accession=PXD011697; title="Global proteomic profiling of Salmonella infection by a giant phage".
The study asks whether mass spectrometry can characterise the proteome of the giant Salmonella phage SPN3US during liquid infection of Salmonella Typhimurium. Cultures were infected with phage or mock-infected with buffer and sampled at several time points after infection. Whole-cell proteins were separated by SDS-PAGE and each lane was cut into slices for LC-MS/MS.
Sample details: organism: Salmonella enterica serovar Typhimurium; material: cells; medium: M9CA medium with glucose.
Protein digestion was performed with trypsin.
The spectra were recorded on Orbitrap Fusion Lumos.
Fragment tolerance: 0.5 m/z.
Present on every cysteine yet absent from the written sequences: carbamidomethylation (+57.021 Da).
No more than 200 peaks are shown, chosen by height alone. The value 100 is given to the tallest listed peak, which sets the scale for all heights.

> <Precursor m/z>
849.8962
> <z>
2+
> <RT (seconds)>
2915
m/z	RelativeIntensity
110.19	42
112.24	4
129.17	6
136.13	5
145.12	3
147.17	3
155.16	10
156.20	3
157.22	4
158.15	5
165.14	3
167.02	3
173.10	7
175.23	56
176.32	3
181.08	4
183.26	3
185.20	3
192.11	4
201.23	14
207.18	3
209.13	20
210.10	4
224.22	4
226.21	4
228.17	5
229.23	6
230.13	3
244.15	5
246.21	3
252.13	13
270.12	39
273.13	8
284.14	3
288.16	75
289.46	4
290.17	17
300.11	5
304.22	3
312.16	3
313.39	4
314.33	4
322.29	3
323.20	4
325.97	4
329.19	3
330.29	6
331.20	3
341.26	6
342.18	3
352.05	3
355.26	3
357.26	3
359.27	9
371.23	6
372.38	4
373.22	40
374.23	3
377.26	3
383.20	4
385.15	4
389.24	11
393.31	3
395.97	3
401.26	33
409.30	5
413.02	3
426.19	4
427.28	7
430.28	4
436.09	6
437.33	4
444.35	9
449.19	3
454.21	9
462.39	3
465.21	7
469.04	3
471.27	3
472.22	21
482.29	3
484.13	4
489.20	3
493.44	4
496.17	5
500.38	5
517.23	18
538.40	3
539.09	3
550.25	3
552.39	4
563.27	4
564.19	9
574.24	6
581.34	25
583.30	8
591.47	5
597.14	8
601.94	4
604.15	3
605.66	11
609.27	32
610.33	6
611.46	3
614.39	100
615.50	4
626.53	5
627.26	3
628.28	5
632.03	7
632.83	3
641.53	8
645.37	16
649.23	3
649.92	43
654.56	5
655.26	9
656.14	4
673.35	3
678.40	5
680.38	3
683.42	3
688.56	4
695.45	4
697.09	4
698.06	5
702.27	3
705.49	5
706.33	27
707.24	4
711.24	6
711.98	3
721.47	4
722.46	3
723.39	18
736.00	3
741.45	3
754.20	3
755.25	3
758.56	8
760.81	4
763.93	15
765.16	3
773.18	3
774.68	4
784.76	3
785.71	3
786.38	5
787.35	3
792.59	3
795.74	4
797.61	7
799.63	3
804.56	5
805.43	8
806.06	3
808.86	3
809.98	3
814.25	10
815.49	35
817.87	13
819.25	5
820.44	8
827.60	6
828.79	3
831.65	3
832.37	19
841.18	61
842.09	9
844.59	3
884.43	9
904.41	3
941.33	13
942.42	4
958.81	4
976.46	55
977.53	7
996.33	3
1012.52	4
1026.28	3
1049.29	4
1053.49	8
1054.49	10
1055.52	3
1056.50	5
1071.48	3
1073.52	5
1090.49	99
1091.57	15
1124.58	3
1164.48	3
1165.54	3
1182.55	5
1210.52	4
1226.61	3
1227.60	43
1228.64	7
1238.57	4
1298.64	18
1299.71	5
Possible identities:
- ATDIAHN[Deamidated]CGLQQVDR (0.65)
Measured neutral mass: 1697.778 Da
Fragment ions: imm(H) (110.19) | a2 (145.12) | b2-H2O (155.16) | y1-NH3 (158.15) | b2 (173.10) | y1 (175.23) | b3-H2O (270.12) | b3 (288.16) | y2 (290.17) | a4 (373.22) | b4-H2O (383.20) | y3 (389.24) | b4 (401.26) | a5 (444.35) | b5-H2O (454.21) | b5 (472.22) | y4 (517.23) | a6 (581.34) | b6 (609.27) | b6 isotope (610.33) | y10++ (614.39) | y5 (645.37) | y11++ (649.92) | b7-H2O or y12++ (706.33) | y6-NH3 (741.45) | y6 (758.56) | y13++ (763.93) | y7 (815.49) | parent-H2O++ (841.18) | b8 (884.43) | b9 (941.33) | b9 isotope (942.42) | b10 (1054.49) | b10 isotope (1055.52) | y9-NH3 (1073.52) | y9 (1090.49) | y9 isotope (1091.57) | b11-NH3 (1165.54) | b11 (1182.55) | y10 (1227.60) | y10 isotope (1228.64) | y11 (1298.64) | y11 isotope (1299.71)